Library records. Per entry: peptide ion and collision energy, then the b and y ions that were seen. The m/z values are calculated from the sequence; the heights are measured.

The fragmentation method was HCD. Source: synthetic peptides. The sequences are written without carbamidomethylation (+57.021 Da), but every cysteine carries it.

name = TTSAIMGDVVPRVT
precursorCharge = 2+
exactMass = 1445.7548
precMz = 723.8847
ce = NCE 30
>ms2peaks
120.066 (rel. int. 7) = y1
203.103 (rel. int. 187) = b2
290.135 (rel. int. 62) = b3
361.172 (rel. int. 375) = b4
375.235 (rel. int. 26) = y3
472.288 (rel. int. 694) = y4
474.256 (rel. int. 168) = b5
487.260 (rel. int. 15) = y9++
543.802 (rel. int. 7) = y10++
571.356 (rel. int. 228) = y5
605.296 (rel. int. 25) = b6
662.318 (rel. int. 6) = b7
664.356 (rel. int. 5) = b13++
670.425 (rel. int. 293) = y6
777.345 (rel. int. 31) = b8
785.452 (rel. int. 153) = y7
842.473 (rel. int. 869) = y8
876.413 (rel. int. 20) = b9
973.514 (rel. int. 1000) = y9
975.482 (rel. int. 5) = b10
1086.598 (rel. int. 247) = y10
1157.635 (rel. int. 90) = y11
1244.667 (rel. int. 158) = y12
END

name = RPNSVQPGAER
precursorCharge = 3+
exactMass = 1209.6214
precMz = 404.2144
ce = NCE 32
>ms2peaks
175.119 (rel. int. 191) = y1
228.122 (rel. int. 6) = b4++
254.161 (rel. int. 95) = b2
265.140 (rel. int. 192) = y5++
277.656 (rel. int. 10) = b5++
304.162 (rel. int. 30) = y2
341.685 (rel. int. 7) = b6++
368.204 (rel. int. 52) = b3
375.199 (rel. int. 50) = y3
432.220 (rel. int. 262) = y4
455.236 (rel. int. 555) = b4
529.273 (rel. int. 1000) = y5
554.305 (rel. int. 417) = b5
657.331 (rel. int. 60) = y6
682.363 (rel. int. 92) = b6
END

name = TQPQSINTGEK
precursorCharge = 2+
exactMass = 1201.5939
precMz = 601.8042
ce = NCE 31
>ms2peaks
147.113 (rel. int. 36) = y1
230.114 (rel. int. 461) = b2
333.177 (rel. int. 12) = y3
434.225 (rel. int. 18) = y4
487.251 (rel. int. 1000) = y9++
548.267 (rel. int. 73) = y5
661.352 (rel. int. 31) = y6
748.384 (rel. int. 174) = y7
876.442 (rel. int. 49) = y8
973.495 (rel. int. 907) = y9
END

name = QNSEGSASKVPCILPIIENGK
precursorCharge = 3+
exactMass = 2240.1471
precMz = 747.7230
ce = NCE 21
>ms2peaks
147.113 (rel. int. 81) = y1
243.109 (rel. int. 174) = b2
318.177 (rel. int. 31) = y3
330.141 (rel. int. 72) = b3
385.724 (rel. int. 282) = y7++
442.266 (rel. int. 130) = y8++
459.183 (rel. int. 78) = b4
494.738 (rel. int. 131) = b10++
543.265 (rel. int. 93) = b11++
560.304 (rel. int. 54) = y5
627.350 (rel. int. 814) = y11++
676.884 (rel. int. 67) = y12++
679.822 (rel. int. 149) = b13++
736.364 (rel. int. 526) = b14++
770.441 (rel. int. 1000) = y7
784.447 (rel. int. 107) = y14++
819.966 (rel. int. 97) = y15++
863.482 (rel. int. 61) = y16++
883.525 (rel. int. 180) = y8
889.401 (rel. int. 57) = b9
891.993 (rel. int. 354) = y17++
956.514 (rel. int. 97) = y18++
988.469 (rel. int. 147) = b10
1000.030 (rel. int. 251) = y19++
1085.522 (rel. int. 77) = b11
1253.692 (rel. int. 177) = y11
END

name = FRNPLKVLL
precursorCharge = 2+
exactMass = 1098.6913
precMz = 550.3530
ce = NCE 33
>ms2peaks
132.102 (rel. int. 59) = y1
245.186 (rel. int. 349) = y2
258.140 (rel. int. 29) = b4++
304.177 (rel. int. 69) = b2
314.682 (rel. int. 12) = b5++
344.254 (rel. int. 18) = y3
378.729 (rel. int. 91) = b6++
418.220 (rel. int. 234) = b3
428.264 (rel. int. 911) = b7++
472.349 (rel. int. 37) = y4
484.806 (rel. int. 371) = b8++
515.273 (rel. int. 36) = b4
628.357 (rel. int. 1000) = b5
756.452 (rel. int. 860) = b6
796.529 (rel. int. 6) = y7
855.520 (rel. int. 323) = b7
968.604 (rel. int. 21) = b8
END